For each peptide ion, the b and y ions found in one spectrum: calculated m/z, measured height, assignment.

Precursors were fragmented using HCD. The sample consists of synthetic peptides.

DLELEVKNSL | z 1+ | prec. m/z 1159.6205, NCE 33
-----
mz:219.134 | height:2 | ion:y(2)
mz:229.118 | height:34 | ion:b(2)
mz:333.177 | height:6 | ion:y(3)
mz:358.161 | height:100 | ion:b(3)
mz:461.272 | height:59 | ion:y(4)
mz:471.245 | height:53 | ion:b(4)
mz:560.340 | height:21 | ion:y(5)
mz:600.288 | height:56 | ion:b(5)
mz:689.383 | height:6 | ion:y(6)
mz:699.356 | height:12 | ion:b(6)
mz:802.467 | height:4 | ion:y(7)
mz:827.451 | height:1 | ion:b(7)
mz:931.509 | height:1 | ion:y(8)
mz:941.494 | height:12 | ion:b(8)
mz:1028.526 | height:6 | ion:b(9)
-----

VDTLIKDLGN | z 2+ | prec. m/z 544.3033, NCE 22
-----
mz:133.061 | height:20 | ion:y(1)
mz:190.082 | height:10 | ion:y(2)
mz:215.103 | height:80 | ion:b(2)
mz:316.150 | height:50 | ion:b(3)
mz:429.234 | height:40 | ion:b(4)
mz:437.256 | height:30 | ion:y(8)++
mz:542.318 | height:20 | ion:b(5)
mz:546.288 | height:60 | ion:y(5)
mz:659.372 | height:100 | ion:y(6)
mz:772.456 | height:40 | ion:y(7)
mz:873.504 | height:70 | ion:y(8)
mz:898.524 | height:20 | ion:b(8)
mz:955.546 | height:20 | ion:b(9)
mz:988.531 | height:30 | ion:y(9)
-----

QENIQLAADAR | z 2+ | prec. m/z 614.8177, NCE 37
-----
mz:175.119 | height:15 | ion:y(1)
mz:246.156 | height:100 | ion:y(2)
mz:258.108 | height:15 | ion:b(2)
mz:361.183 | height:7 | ion:y(3)
mz:372.151 | height:11 | ion:b(3)
mz:432.220 | height:7 | ion:y(4)
mz:485.235 | height:3 | ion:b(4)
mz:503.257 | height:29 | ion:y(5)
mz:616.341 | height:33 | ion:y(6)
mz:744.400 | height:39 | ion:y(7)
mz:857.484 | height:13 | ion:y(8)
mz:971.527 | height:26 | ion:y(9)
mz:1100.569 | height:5 | ion:y(10)
-----

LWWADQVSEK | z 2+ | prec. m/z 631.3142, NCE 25
-----
mz:147.113 | height:1 | ion:y(1)
mz:300.171 | height:56 | ion:b(2)
mz:363.187 | height:6 | ion:y(3)
mz:462.256 | height:2 | ion:y(4)
mz:481.733 | height:7 | ion:y(8)++
mz:486.250 | height:6 | ion:b(3)
mz:557.287 | height:3 | ion:b(4)
mz:574.772 | height:10 | ion:y(9)++
mz:590.314 | height:4 | ion:y(5)
mz:705.341 | height:11 | ion:y(6)
mz:776.378 | height:30 | ion:y(7)
mz:899.441 | height:1 | ion:b(7)
mz:962.458 | height:100 | ion:y(8)
mz:1148.537 | height:3 | ion:y(9)
-----

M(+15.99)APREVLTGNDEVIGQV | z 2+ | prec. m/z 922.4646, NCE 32
-----
mz:118.086 | height:3 | ion:y(1)
mz:219.080 | height:23 | ion:b(2)
mz:246.145 | height:34 | ion:y(2)
mz:303.166 | height:38 | ion:y(3)
mz:416.250 | height:23 | ion:y(4)
mz:457.742 | height:17 | ion:b(8)++
mz:472.234 | height:4 | ion:b(4)
mz:486.253 | height:5 | ion:b(9)++
mz:515.319 | height:3 | ion:y(5)
mz:543.274 | height:14 | ion:b(10)++
mz:600.788 | height:89 | ion:b(11)++
mz:601.276 | height:37 | ion:b(5)
mz:665.309 | height:89 | ion:b(12)++
mz:700.345 | height:45 | ion:b(6)
mz:714.843 | height:16 | ion:b(13)++
mz:799.896 | height:2 | ion:b(15)++
mz:813.429 | height:100 | ion:b(7)
mz:914.476 | height:58 | ion:b(8)
mz:971.498 | height:17 | ion:b(9)
mz:1085.541 | height:22 | ion:b(10)
mz:1200.568 | height:38 | ion:b(11)
mz:1329.610 | height:80 | ion:b(12)
mz:1428.679 | height:62 | ion:b(13)
mz:1541.763 | height:24 | ion:b(14)
mz:1598.784 | height:12 | ion:b(15)
mz:1625.849 | height:4 | ion:y(15)
-----

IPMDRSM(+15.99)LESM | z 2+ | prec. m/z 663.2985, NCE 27
-----
mz:150.058 | height:14 | ion:y(1)
mz:211.144 | height:8 | ion:b(2)
mz:237.090 | height:34 | ion:y(2)
mz:366.133 | height:2 | ion:y(3)
mz:424.194 | height:5 | ion:b(7)++
mz:457.212 | height:2 | ion:b(4)
mz:480.736 | height:4 | ion:b(8)++
mz:545.257 | height:22 | ion:b(9)++
mz:588.773 | height:13 | ion:b(10)++
mz:606.757 | height:100 | ion:y(10)++
mz:847.380 | height:9 | ion:b(7)
mz:869.386 | height:3 | ion:y(7)
mz:960.464 | height:12 | ion:b(8)
mz:984.412 | height:8 | ion:y(8)
mz:1089.507 | height:21 | ion:b(9)
mz:1115.453 | height:26 | ion:y(9)
mz:1176.539 | height:4 | ion:b(10)
mz:1212.506 | height:31 | ion:y(10)
-----